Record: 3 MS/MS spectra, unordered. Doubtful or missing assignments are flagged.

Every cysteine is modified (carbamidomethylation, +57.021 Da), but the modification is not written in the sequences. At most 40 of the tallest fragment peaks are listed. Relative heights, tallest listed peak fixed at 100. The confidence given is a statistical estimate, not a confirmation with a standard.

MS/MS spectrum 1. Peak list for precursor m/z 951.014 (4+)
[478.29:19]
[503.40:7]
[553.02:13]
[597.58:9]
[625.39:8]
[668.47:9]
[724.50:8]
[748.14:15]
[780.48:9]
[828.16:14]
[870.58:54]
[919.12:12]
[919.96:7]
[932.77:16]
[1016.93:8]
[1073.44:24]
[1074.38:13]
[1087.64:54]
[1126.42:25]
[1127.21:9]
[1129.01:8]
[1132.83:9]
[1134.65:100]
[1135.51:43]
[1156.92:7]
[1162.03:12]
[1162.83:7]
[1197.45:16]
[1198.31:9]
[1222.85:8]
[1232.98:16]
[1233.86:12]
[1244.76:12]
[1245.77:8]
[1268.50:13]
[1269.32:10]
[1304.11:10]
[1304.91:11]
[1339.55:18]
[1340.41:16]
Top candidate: AGAAKPAAAAAATVAAAAAAPKEEIPANKAEAQAWIAAWK as its M+2 isotope (low, 60%); else AGAAKPAAAAAATVAAAAAAPKEEIPAN[Deamidated]KAEAQAWIAAWK as its M+1 isotope (very low, 20%); else AGAAKPAAAAAATVAAAAAAPKEEIPANKAEAQ[Deamidated]AWIAAWK as its M+1 isotope (very low, 5%)
The 1 Da shift has two readings: isotope or deamidation.
Peak labels (top candidate):
b(6)-H2O: 478.29
b(15)^2: 597.58
b(17)^2: 668.47
b(26)^3: 748.14
b(10): 780.48
y(15)^2: 828.16
b(24)^2: 1016.93
b(25)^2: 1073.44
y(20)^2: 1126.42
b(37)^3: 1132.83
y(35)^3: 1134.65
y(21)^2: 1162.03
y(22)^2: 1197.45
y(23)^2: 1232.98
y(11): 1244.76
y(11) M+1: 1245.77
y(24)^2: 1268.50
y(25)^2: 1304.11
b(30)-H2O^2: 1304.91
y(26)^2: 1339.55

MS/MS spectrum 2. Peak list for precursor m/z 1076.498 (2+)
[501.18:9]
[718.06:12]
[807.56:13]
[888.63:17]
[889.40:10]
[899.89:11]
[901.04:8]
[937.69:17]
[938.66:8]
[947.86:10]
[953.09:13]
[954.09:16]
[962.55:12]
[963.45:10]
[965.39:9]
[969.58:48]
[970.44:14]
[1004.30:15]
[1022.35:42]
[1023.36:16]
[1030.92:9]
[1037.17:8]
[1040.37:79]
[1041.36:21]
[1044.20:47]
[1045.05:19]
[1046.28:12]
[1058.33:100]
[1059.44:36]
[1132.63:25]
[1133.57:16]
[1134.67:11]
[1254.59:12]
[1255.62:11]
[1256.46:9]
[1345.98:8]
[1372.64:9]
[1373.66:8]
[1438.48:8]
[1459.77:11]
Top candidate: VNPYMSSPCHIELM[Oxidation]ISEK as its M+1 isotope (low, 40%); else VN[Deamidated]PYMSSPCHIELM[Oxidation]ISEK (very low, 5%); else VNPYM[Oxidation]SSPCHIELMISEK as its M+1 isotope (very low, 5%)
Peak labels (top candidate):
y(16)^2: 969.58
y(11): 1372.64
y(11) M+1: 1373.66
y(12): 1459.77

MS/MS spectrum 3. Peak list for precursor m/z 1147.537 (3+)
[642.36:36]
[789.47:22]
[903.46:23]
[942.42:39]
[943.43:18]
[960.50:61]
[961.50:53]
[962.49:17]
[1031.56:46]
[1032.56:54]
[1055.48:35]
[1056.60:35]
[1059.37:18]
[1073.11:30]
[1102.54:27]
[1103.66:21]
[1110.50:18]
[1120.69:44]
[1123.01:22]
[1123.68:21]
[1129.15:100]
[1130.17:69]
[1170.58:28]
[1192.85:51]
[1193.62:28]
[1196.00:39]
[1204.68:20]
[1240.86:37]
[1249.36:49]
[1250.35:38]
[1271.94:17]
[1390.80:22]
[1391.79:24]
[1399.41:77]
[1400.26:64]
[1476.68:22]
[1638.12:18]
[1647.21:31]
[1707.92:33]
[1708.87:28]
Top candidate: AEATDVANAVLDGTDCVM[Oxidation]LSGETAAGN[Deamidated]FPVEAVK as its M+1 isotope (medium, 80%); else AEATDVAN[Deamidated]AVLDGTDCVM[Oxidation]LSGETAAGNFPVEAVK as its M+1 isotope (very low, 10%)
Peak labels (top candidate):
y(6): 642.36
y(7): 789.47
b(10): 942.42
y(9): 961.50
y(9) M+1: 962.49
y(10): 1032.56
b(11): 1055.48
y(20)^2: 1056.60
b(12): 1170.58
y(23)^2: 1192.85
y(12) or b(24)^2: 1204.68
y(24)^2: 1249.36
y(14) or b(28)-H2O^2: 1390.80
y(27)^2: 1391.79
b(28)^2: 1399.41
y(29)^2: 1476.68
b(33)^2: 1647.21

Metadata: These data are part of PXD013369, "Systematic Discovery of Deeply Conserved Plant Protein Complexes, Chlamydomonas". Material from Chlamydomonas reinhardtii was analysed. enzyme=trypsin. Fragment masses are of low resolution, good to about 0.5 m/z.